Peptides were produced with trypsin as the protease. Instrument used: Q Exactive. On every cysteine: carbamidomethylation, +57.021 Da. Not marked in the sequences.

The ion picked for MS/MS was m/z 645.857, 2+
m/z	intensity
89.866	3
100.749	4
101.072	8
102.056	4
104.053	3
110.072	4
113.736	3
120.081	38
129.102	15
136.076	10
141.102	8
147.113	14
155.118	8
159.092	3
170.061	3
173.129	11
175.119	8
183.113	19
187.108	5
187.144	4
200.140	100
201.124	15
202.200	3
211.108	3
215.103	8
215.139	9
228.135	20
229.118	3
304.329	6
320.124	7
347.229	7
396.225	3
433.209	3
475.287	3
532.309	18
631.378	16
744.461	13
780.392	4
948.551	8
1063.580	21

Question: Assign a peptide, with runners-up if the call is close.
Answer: NIDGFLVGGASLK - 99%

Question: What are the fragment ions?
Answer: 200.140: a2; 120.081: Imm-F; 1063.580: y11; 228.135: b2; 183.113: int SL-H2O; 532.309: y6; 631.378: y7; 129.102: y1-H2O; 201.124: int SL; 147.113: y1; 744.461: y8; 173.129: int SL-CO; 948.551: y10; 320.124: int DGF; 347.229: y3; 433.209: int IDGF; 475.287: y5; 211.108: b2-NH3; 229.118: int ID

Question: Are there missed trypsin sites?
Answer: No, none.

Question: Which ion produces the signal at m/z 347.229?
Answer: What appears at m/z 347.229 is y3, namely the last 3 residues (SLK), charge 1+.

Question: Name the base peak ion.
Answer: The ion at m/z 200.140 is a2, corresponding to the first 2 residues (NI), charge 1+, minus CO.